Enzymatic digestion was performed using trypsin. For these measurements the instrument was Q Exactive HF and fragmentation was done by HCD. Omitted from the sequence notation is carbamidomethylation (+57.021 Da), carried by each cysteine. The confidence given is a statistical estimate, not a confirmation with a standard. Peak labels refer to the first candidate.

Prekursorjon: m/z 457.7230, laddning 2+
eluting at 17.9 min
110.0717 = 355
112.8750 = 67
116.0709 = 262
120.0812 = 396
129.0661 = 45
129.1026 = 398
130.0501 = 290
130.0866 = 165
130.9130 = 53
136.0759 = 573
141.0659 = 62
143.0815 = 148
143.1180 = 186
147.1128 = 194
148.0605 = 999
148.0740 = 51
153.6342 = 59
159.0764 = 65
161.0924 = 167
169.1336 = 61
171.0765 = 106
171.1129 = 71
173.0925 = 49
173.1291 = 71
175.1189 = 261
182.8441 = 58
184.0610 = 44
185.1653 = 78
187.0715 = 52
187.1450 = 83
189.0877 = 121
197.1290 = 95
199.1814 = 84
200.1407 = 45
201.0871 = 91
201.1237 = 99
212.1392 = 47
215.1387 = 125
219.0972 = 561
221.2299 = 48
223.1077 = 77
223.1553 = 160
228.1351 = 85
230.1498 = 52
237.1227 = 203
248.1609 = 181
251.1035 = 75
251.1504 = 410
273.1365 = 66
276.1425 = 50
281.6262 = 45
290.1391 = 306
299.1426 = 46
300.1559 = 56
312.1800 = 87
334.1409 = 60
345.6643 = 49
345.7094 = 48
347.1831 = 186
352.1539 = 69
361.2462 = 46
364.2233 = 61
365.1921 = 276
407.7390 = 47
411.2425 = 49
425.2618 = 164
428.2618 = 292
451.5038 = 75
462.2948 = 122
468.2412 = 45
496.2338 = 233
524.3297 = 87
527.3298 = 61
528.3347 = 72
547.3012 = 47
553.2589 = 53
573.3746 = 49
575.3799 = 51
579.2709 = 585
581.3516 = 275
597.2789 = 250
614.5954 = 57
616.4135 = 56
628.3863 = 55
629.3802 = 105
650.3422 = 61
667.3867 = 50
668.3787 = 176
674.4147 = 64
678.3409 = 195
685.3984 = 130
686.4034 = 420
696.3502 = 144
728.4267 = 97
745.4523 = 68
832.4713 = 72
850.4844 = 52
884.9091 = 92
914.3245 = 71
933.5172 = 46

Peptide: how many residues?
Number of residues: 8.

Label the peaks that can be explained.
148.0605 y1+ | 219.0972 y2+ | 251.1504 b2+ | 365.1921 b3+ | 496.2338 b4+ | 597.2789 b5+ | 299.1426 b5++ | 696.3502 b6+ | 130.0501 y1-H2O+ | 201.0871 y2-H2O+ | 300.1559 y3-H2O+ | 347.1831 b3-H2O+ | 579.2709 b5-H2O+ | 290.1391 b5-H2O++ | 678.3409 b6-H2O+ | 223.1553 a2+ | 468.2412 a4+ | 110.0717 immonium H

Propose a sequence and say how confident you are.
HLNMTVAE
Probability correct: 99%

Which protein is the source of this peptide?
Transposon Ty1-DR6 Gag polyprotein (TY1A-DR6, P0CX70), residues 331 to 338 (other genes whose proteins hold it: 45).

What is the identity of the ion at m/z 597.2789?
The m/z 597.2789 peak is b5+, meaning the first 5 residues (HLNMT), charge 1+.

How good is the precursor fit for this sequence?
The m/z should be 457.7237 in theory, so the error is -1.4 ppm.

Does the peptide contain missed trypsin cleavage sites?
None present.